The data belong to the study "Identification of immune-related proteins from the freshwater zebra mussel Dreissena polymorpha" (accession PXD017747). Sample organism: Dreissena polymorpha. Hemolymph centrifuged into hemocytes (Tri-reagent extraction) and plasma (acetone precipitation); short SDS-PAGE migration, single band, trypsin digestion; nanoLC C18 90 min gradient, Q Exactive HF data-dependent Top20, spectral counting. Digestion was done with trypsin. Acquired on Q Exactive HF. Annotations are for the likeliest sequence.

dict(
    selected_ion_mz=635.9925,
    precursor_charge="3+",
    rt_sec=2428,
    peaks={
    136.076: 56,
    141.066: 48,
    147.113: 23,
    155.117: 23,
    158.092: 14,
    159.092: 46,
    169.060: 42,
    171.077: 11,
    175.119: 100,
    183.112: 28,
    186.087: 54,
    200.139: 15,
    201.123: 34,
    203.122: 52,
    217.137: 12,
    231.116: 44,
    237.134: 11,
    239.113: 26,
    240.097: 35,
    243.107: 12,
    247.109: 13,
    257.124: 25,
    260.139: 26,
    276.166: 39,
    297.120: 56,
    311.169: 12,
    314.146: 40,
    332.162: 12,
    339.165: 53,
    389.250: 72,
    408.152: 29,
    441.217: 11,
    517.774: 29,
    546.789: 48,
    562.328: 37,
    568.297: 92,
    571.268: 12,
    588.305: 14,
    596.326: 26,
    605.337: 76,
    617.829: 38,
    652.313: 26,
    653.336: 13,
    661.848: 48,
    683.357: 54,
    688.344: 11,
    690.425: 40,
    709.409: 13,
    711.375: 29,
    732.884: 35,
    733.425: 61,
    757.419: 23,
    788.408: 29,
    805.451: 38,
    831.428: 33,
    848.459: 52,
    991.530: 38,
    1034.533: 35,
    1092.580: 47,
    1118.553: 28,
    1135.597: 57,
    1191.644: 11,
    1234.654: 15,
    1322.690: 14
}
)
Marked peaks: 175.119 [y1 +R] | 605.337 [y5] | 733.425 [y6 +K] | 848.459 [y7 +D] | 1034.533 [y8 +W] | 517.774 [y8++] | 568.297 [y9++ +T] | 1234.654 [y10 +V] | 617.829 [y10++] | 683.357 [y11++ +M] | 732.884 [y12++ +V] | 186.087 [b2 +AN] | 314.146 [b3 +Q] | 588.305 [y5-NH3] | 831.428 [y7-NH3] | 1118.553 [y9-NH3] | 788.408 [y13-NH3++] | 169.060 [b2-NH3] | 297.120 [b3-NH3] | 158.092 [a2] | 183.112 [VT-H2O internal] | 201.123 [VT internal] | 203.122 [VM-CO internal] | 231.116 [VM internal] | 243.107 [NQ internal] | 257.124 [QQ internal] | 332.162 [MVT internal] | 159.092 [imm W]
Candidates, best first:
- ANQQVMVTWDKGTTK[+43.0058]R (uncertain)
- ANQQVMVTWDK[+43.0058]GTTKR (outside chance)
Same sequence; the site is what is uncertain.